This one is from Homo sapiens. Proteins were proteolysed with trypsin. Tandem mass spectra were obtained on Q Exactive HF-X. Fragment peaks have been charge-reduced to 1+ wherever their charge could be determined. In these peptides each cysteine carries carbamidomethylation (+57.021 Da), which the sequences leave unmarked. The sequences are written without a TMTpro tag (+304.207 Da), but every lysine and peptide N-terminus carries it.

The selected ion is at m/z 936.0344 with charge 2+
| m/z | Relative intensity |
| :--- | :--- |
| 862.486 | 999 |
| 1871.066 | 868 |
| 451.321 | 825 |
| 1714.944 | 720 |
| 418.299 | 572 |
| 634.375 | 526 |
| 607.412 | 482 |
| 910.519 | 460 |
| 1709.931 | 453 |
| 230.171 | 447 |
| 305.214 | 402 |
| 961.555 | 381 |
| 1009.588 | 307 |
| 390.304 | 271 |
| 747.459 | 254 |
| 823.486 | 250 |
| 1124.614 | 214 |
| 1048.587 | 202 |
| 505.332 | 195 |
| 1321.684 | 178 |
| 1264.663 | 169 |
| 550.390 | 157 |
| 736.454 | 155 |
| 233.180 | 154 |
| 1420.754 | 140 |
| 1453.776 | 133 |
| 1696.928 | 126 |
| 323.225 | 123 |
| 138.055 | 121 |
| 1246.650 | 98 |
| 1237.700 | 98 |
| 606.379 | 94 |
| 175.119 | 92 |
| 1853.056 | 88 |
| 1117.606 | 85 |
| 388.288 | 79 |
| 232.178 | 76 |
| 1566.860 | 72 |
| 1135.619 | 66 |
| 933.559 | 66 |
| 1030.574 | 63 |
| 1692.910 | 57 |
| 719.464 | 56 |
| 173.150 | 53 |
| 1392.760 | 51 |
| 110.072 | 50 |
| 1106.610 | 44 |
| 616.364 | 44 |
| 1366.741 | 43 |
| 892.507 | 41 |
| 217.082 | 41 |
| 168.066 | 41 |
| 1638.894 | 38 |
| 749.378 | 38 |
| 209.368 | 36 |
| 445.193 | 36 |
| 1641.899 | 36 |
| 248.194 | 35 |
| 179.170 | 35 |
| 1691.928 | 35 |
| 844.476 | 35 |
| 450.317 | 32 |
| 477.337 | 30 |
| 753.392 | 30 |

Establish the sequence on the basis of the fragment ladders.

The precursor is at m/z 936.0344, its charge is 2+, and its neutral mass is 1870.054 Da.

Take water plus a proton (19.018) as the start and read the y series from the C-terminus:
y1 451.321: +432.303 = K(+304.21)
y2 550.390: +99.069 = V
y3 607.412: +57.022 = G
y4 736.454: +129.042 = E
y5 823.486: +87.032 = S
y6 910.519: +87.033 = S
y7 1009.588: +99.069 = V
y8 1124.614: +115.026 = D
y9 1237.700: +113.086 = L/I
y10 1366.741: +129.041 = E
y11 1453.776: +87.035 = S
From the final y ion to the whole peptide (MH+): 417.29 = L/I with the terminal +304.21

b-ion ladder, read starting at the N-terminus, from a single proton (1.007):
b1 418.299: +417.292 = L/I with the terminal +304.21
b2 505.332: +87.033 = S
b3 634.375: +129.043 = E
b4 747.459: +113.084 = L/I
b5 862.486: +115.027 = D
b6 961.555: +99.069 = V
b7 1048.587: +87.032 = S
b8 1135.619: +87.032 = S
b9 1264.663: +129.044 = E
b10 1321.684: +57.021 = G
b11 1420.754: +99.070 = V
MH+ minus water minus the last b ion: 432.30 = K(+304.21)

Record: peptide LSEIDVSSEGVK, matched; mass 1870.054 Da, calculated. Caveat: nothing in these steps tells L from I.

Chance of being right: 99%
Peak labels: b5 862.486, prec 1871.066, y1 451.321, b1 418.299, b3 634.375, y3 607.412, y6 910.519, whole tag 305.214, b6 961.555, y7 1009.588, a1 390.304, b4 747.459, y5 823.486, y8 1124.614, b7 1048.587, b2 505.332, b10 1321.684, b9 1264.663, y2 550.390, y4 736.454, b11 1420.754, y11 1453.776, b9-H2O 1246.650, y9 1237.700, a3 606.379, b8-H2O 1117.606, b8 1135.619, a6 933.559, b7-H2O 1030.574, a4 719.464, a11 1392.760, y8-H2O 1106.610, b3-H2O 616.364, y10 1366.741, y6-H2O 892.507, int(SE) 217.082, int(SEID) 445.193, b5-H2O 844.476, a2 477.337